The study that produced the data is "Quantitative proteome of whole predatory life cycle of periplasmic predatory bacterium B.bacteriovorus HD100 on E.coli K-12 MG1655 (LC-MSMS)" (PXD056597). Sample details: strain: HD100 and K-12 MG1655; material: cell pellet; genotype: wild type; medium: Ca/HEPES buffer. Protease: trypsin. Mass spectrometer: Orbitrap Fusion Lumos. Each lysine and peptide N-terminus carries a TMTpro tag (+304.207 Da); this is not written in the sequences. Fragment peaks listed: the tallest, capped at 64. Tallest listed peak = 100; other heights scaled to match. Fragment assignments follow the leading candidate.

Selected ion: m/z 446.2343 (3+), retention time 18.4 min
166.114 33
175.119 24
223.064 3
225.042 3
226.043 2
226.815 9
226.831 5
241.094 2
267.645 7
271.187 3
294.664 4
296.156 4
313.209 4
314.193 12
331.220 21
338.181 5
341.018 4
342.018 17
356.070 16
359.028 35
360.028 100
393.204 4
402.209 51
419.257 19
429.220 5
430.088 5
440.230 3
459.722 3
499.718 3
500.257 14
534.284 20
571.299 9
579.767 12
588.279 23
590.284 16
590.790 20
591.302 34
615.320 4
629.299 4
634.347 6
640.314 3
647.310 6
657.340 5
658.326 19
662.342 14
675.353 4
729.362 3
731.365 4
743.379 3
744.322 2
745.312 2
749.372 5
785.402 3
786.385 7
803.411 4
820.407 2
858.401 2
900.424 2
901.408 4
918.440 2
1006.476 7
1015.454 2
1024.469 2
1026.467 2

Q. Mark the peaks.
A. 175.119 -> y1 +R | 331.220 -> y2 +R | 166.114 -> y2^2+ | 294.664 -> y5^2+ +AAD | 675.353 -> y6 +S | 338.181 -> y6^2+ | 803.411 -> y8 +GA | 402.209 -> y8^2+ | 918.440 -> y9 +D | 459.722 -> y9^2+ | 419.257 -> b1 +N | 534.284 -> b2 +D | 591.302 -> b3 +G | 662.342 -> b4 +A | 749.372 -> b5 +S | 820.407 -> b6 +A | 1006.476 -> b8 +AD | 313.209 -> y2-18 | 314.193 -> y2-17 | 429.220 -> y3-17 | 500.257 -> y4-17 | 571.299 -> y5-17 | 657.340 -> y6-18 | 658.326 -> y6-17 | 729.362 -> y7-17 | 785.402 -> y8-18 | 786.385 -> y8-17 | 393.204 -> y8-18^2+ | 900.424 -> y9-18 | 901.408 -> y9-17 | 731.365 -> b5-18 | 634.347 -> a4 | 440.230 -> precursor-18^3+

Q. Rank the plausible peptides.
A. NDGASAADRR
P(correct): 0.99

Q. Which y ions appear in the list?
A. y1, y2, y5, y6, y8 and y9.